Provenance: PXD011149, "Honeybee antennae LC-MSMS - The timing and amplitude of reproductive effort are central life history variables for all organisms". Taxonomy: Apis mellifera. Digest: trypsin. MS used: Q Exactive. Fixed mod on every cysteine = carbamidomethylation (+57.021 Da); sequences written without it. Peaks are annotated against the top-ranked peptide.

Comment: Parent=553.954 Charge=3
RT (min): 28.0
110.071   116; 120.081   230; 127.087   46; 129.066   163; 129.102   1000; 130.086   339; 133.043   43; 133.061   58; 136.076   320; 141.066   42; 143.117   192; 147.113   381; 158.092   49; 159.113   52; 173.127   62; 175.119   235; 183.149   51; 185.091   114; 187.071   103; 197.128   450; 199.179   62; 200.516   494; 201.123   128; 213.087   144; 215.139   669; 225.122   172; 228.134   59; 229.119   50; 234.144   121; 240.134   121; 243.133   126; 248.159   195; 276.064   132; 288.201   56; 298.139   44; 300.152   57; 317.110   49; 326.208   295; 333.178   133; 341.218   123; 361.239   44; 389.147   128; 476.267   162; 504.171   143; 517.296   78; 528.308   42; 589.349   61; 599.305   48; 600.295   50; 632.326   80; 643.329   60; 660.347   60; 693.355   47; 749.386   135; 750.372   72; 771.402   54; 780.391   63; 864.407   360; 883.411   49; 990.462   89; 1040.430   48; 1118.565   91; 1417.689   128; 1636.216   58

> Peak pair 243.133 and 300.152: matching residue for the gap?
That is a gap of 57.019, so it matches glycine (G) (residue mass 57.021).

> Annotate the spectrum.
y1 +K (147.113), y3 +GE (333.178), y5 +AI (517.296), y6 +D (632.326), y9 +DDK (990.462), y10 +K (1118.565), y13 +GLE (1417.689), b2 +EL (243.133), b3 +G (300.152), y1-H2O (129.102), y1-NH3 (130.086), b2-H2O (225.122), b8-NH3 (883.411), a2 (215.139)

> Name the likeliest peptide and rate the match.
ELGLEKDDKDAIGEK
Probability: 99%

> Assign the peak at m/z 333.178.
m/z 333.178 is assigned as y3, that is, the last 3 residues (GEK), charge 1+.